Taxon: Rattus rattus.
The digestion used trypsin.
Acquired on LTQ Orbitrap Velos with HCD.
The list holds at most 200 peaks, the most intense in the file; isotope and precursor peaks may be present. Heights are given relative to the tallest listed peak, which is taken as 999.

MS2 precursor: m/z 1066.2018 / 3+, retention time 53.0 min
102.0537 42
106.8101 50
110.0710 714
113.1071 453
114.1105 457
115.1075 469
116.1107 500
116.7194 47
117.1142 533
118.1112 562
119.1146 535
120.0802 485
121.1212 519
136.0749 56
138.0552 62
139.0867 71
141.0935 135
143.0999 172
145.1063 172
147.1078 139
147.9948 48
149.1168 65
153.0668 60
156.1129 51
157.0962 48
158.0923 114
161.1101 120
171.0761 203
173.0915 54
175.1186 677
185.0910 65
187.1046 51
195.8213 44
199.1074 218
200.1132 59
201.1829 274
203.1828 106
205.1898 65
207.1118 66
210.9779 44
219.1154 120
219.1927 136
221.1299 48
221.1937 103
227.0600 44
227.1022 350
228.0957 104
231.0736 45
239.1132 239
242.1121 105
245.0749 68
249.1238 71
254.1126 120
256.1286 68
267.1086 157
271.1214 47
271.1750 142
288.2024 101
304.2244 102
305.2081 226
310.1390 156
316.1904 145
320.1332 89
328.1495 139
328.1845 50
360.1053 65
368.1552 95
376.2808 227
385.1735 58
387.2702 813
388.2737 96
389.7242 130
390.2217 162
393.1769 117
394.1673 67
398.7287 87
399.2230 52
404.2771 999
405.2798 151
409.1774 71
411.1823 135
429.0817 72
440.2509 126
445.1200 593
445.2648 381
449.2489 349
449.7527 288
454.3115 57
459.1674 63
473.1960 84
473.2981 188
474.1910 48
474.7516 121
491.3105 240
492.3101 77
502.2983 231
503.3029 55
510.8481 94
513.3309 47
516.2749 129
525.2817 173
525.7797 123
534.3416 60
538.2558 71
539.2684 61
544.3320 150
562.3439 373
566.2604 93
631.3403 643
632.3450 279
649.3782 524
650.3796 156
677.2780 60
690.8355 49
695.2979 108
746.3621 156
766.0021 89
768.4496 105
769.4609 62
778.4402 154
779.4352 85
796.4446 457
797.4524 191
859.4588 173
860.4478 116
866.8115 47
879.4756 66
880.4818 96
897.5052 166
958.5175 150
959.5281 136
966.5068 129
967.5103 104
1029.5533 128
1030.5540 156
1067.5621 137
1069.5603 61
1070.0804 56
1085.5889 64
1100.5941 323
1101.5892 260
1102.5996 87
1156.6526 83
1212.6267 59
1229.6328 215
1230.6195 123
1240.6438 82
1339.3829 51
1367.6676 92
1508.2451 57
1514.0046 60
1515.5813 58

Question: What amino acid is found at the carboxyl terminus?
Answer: R = arginine.

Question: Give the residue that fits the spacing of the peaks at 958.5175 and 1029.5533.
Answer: The step is 71.0358; alanine (A) has residue mass 71.0371 and matches it.

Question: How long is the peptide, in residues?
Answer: 27 residues in total.

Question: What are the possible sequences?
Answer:
1. [iTRAQ8plex]-VSASFTSTAM[Oxidation]VPETTHEAAVIDEDVLR - 99%

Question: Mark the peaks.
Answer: b1 = 404.2771 | y3 = 387.2702 | imm. H = 110.0710 | y1 = 175.1186 | y5 = 631.3403 | reporter ion = 118.1112 | reporter ion = 119.1146 | reporter ion = 117.1142 | b4 = 649.3782 | reporter ion = 121.1212 | reporter ion = 116.1107 | reporter ion = 115.1075 | reporter ion = 114.1105 | b5 = 796.4446 | reporter ion = 113.1071 | b3 = 562.3439 | internal-PE = 227.1022 | y10 = 1100.5941 | y5 M+1 = 632.3450 | y10 M+1 = 1101.5892 | b2 = 491.3105 | internal-TH = 239.1132 | y4 = 502.2983 | a1 = 376.2808 | tag ion = 305.2081 | internal-PE-CO = 199.1074 | y11 = 1229.6328 | b5 M+1 = 797.4524 | b2-H2O = 473.2981 | y7 = 859.4588 | b6 = 897.5052 | internal-HE = 267.1086 | y6 = 746.3621 | internal-PET-H2O = 310.1390 | y9 M+1 = 1030.5540 | b4 M+1 = 650.3796 | b5-H2O = 778.4402 | b1 M+1 = 405.2798 | b3-H2O = 544.3320 | y8 = 958.5175 | y2-NH3 = 271.1750 | internal-PET = 328.1495 | y8 M+1 = 959.5281 | b7-H2O = 966.5068 | y9 = 1029.5533 | y11 M+1 = 1230.6195 | internal-SASF = 393.1769 | y7 M+1 = 860.4478 | y1-NH3 = 158.0923 | internal-PETTHE = 695.2979 | a5 = 768.4496 | b7-H2O M+1 = 967.5103 | y2 = 288.2024 | y3 M+1 = 388.2737 | internal-THE = 368.1552 | internal-PETTH = 566.2604 | y10 M+2 = 1102.5996 | b5-H2O M+1 = 779.4352 | b2 M+1 = 492.3101 | internal-FT = 249.1238 | internal-HEAA = 409.1774 | internal-DE = 245.0749 | b6-H2O = 879.4756 | internal-DED = 360.1053 | b8 = 1085.5889 | internal-DEDV = 459.1674 | a5 M+1 = 769.4609 | y11-NH3 = 1212.6267 | internal-PE-CO M+1 = 200.1132 | y4 M+1 = 503.3029 | internal-TA = 173.0915 | internal-AVID = 399.2230 | internal-VID = 328.1845 | internal-FT-CO = 221.1299 | imm. E = 102.0537